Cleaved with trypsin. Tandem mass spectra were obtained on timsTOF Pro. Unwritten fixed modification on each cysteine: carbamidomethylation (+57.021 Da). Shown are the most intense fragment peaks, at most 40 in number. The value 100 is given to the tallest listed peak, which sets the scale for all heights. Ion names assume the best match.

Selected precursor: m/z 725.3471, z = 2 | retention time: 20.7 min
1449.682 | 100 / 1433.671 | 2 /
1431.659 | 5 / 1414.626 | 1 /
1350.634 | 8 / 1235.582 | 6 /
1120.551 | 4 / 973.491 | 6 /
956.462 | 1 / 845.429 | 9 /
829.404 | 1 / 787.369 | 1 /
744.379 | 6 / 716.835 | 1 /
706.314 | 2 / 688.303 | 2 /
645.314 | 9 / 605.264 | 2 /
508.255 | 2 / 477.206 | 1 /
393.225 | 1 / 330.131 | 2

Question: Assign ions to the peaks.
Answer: 393.225 y3 +FAR | 508.255 y4 +D | 645.314 y5 +H | 744.379 y6 +V | 845.429 y7 +T | 973.491 y8 +Q | 1120.551 y9 +F | 1235.582 y10 +D | 1350.634 y11 +D | 330.131 b3 +VDD | 477.206 b4 +F | 605.264 b5 +Q | 706.314 b6 +T | 956.462 y8-NH3 | 688.303 b6-H2O | 787.369 b7-H2O | 716.835 prec-NH3^2 | 1449.682 prec

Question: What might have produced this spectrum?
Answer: {"VDDFQTVHDFAR": "99%"}

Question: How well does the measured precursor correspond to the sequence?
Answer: The m/z should be 725.3415 in theory, so the error is +7.7 ppm.

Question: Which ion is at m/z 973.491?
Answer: The identity of the m/z 973.491 peak is y8: the last 8 residues (QTVHDFAR), charge 1+.

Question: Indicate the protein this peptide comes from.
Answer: Dynamin N-terminal domain-containing protein (L914_15377, W2KKJ3), residues 221 to 232; it is shared, with other genes numbering 1.

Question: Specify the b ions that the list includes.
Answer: b3, b4, b5 and b6.